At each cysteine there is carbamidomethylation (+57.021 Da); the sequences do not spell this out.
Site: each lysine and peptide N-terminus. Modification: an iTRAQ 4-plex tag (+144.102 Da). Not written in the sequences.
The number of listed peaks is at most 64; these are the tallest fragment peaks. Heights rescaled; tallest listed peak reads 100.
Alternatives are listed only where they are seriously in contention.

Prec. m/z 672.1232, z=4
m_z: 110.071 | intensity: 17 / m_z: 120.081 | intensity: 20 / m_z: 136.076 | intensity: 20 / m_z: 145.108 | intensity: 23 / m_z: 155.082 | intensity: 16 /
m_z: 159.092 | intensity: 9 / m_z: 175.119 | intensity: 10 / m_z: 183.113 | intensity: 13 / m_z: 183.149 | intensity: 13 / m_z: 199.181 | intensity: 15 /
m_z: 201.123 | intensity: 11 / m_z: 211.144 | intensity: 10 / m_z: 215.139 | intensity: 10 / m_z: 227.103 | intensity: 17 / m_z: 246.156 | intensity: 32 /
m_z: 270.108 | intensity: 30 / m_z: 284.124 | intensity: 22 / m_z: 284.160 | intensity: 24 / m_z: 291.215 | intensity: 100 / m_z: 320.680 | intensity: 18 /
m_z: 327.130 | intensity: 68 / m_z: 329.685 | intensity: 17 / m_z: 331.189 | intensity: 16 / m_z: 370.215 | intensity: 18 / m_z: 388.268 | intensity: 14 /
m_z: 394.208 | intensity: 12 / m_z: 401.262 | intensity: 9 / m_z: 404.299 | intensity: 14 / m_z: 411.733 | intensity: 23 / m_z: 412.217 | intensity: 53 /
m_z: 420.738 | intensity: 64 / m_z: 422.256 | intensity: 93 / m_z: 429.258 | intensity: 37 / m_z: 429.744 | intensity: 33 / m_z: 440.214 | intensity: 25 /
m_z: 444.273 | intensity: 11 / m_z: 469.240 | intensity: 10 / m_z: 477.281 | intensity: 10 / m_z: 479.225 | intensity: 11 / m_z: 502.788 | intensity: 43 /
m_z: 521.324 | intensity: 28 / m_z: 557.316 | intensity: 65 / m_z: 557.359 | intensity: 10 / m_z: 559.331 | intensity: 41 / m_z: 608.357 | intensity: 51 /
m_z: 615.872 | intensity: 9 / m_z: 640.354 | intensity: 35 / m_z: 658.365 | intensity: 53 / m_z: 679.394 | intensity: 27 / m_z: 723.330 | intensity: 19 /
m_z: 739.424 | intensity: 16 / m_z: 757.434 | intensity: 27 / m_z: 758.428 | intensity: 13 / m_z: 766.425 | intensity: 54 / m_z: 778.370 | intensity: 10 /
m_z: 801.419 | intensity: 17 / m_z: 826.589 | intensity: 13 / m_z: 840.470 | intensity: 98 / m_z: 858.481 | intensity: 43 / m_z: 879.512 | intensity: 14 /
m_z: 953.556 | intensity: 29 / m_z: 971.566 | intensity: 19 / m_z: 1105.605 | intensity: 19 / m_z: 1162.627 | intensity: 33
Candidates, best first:
#1 AGGVQTVTLIPGDGIGPEISASVMK (99%)
PTMs: only the fixed ones; Chemical formula: C112[13C]6H201N29[15N]2O37S; Precursor mass error: -0.9 ppm; Explained intensity: 64%; Bonds covered: 16 of 24; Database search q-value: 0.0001; Species: Mus musculus; Termini: one end was not made by the enzyme; Residues the ladder does not order: A1-V4, P11-I15, P17-E18
Annotated peaks: 291.215 = y1, 840.470 = b8-H2O, 422.256 = y2, 327.130 = PGDG internal, 557.316 = b5, 766.425 = y6, 658.365 = b6, 608.357 = y4, 858.481 = b8, 429.258 = b4, 640.354 = b6-H2O, 1162.627 = y10, 270.108 = PGD internal, 953.556 = b9-H2O, 521.324 = y3, 757.434 = b7, 679.394 = y5, 440.214 = PGDGI internal, 145.108 = tag ion, 284.124 = GPE internal, 1105.605 = y9, 971.566 = b9, 227.103 = PE internal, 801.419 = y15²⁺, 739.424 = b7-H2O, 155.082 = PG internal, 879.512 = y7, 183.113 = TV-H2O internal, 183.149 = IP-CO internal, 201.123 = TV internal, 211.144 = IP internal, 215.139 = TL internal, 401.262 = a4

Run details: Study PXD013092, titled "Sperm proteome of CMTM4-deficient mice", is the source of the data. Species sampled: Mus musculus. Sample details: material: sperm; itraq mix: Cmtm4 knockout and wild type. The digestion used trypsin. Data were collected on Q Exactive.